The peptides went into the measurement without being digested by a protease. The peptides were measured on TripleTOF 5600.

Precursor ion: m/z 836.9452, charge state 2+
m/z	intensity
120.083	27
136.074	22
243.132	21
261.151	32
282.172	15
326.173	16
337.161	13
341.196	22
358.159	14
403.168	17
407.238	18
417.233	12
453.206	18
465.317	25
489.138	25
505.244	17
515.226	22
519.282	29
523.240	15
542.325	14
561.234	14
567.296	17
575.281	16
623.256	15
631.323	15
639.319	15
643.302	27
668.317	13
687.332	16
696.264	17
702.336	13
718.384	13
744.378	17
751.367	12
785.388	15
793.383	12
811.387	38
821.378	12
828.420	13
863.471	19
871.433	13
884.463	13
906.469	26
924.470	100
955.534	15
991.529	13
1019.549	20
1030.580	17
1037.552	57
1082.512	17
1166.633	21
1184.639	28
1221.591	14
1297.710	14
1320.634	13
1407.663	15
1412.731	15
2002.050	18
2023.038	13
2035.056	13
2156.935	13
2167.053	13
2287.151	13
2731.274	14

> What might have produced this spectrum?
EAEKNAPAIIFIDEL
Confidence: 0.99
Competing matches: n/a

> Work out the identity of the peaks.
imm(F) 120.083, y2-H2O 243.132, y3-H2O 358.159, b10^2+ 519.282, internal PAIIF 542.325, b6 643.302, b8-H2O 793.383, b8 811.387, precursor-NH3^2+ 828.420, b9-H2O 906.469, b9 924.470, b10-H2O 1019.549, y9 1030.580, b10 1037.552, b11-H2O 1166.633, b11 1184.639, b12 1297.710, b13 1412.731

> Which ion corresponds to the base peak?
The peak at m/z 924.470 is the ion b9, which here means the first 9 residues (EAEKNAPAI), charge 1+.

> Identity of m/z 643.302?
m/z 643.302: b6, the first 6 residues (EAEKNA), charge 1+.

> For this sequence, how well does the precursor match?
theoretical_mz=836.9433; error=+2.3 ppm.

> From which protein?
Transitional endoplasmic reticulum ATPase (VCP, P55072), residues 292 to 306.